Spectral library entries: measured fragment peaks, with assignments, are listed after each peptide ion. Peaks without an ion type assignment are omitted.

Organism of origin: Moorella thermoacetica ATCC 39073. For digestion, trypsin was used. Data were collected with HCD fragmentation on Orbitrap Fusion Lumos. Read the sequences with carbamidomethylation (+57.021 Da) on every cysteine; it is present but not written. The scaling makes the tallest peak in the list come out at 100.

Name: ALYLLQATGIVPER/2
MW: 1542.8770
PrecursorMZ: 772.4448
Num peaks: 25
136.076 86 imm Y
157.134 20 a_2
169.134 19 int(VP-CO)
175.119 42 y_1
185.129 27 b_2
197.128 25 int(VP)
213.160 14 int(IV)
242.152 15 int(LQ)
249.160 28 int(LY-CO)
277.155 27 int(LY)
310.211 19 int(IVP)
348.192 86 b_3
384.190 16 y_3-NH3
390.242 18 int(LYL)
401.216 72 y_3
433.285 16 a_4
461.276 30 b_4
500.285 26 y_4
670.390 31 y_6
842.475 87 y_8
952.524 16 y_9-H2O
953.513 19 y_9-NH3
970.532 100 y_9
1083.620 84 y_10
1196.704 27 y_11
Probability correct: 99%

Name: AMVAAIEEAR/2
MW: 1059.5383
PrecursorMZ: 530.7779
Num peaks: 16
143.118 23 int(VA-CO)
171.113 17 int(VA)
175.090 40 a_2
175.118 9 y_1
203.085 39 b_2
242.150 6 int(VAA)
246.157 13 y_2
256.166 5 int(AAI)
302.154 17 b_3
373.191 5 b_4
375.199 8 y_3
504.242 21 y_4
617.327 32 y_5
688.364 59 y_6
759.401 100 y_7
858.470 54 y_8
Probability correct: 99%